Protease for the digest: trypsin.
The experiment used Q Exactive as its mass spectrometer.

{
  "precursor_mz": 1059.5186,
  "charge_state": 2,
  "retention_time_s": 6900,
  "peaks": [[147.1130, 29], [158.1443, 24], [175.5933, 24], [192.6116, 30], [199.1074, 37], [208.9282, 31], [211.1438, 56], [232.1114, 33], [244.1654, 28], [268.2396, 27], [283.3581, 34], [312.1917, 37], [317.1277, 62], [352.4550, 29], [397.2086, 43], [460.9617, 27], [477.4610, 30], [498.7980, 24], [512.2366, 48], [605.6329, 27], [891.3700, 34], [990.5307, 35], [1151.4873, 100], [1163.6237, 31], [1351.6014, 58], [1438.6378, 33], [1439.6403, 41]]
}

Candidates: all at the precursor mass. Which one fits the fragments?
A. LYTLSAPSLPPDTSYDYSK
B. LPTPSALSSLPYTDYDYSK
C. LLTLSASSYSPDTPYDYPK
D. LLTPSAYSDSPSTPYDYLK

B, that is, LPTPSALSSLPYTDYDYSK. The b and y ion matches total 3 for A, 9 for B, 2 for C and 1 for D.

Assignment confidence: 0.99
Peak identities:
- 147.11: y1
- 199.11: int. PT
- 211.14: b2
- 312.19: b3
- 397.21: y3
- 512.24: y4
- 891.37: y7
- 1151.49: y9
- 1351.60: y11
- 1438.64: y12
- 1439.64: y12 isotope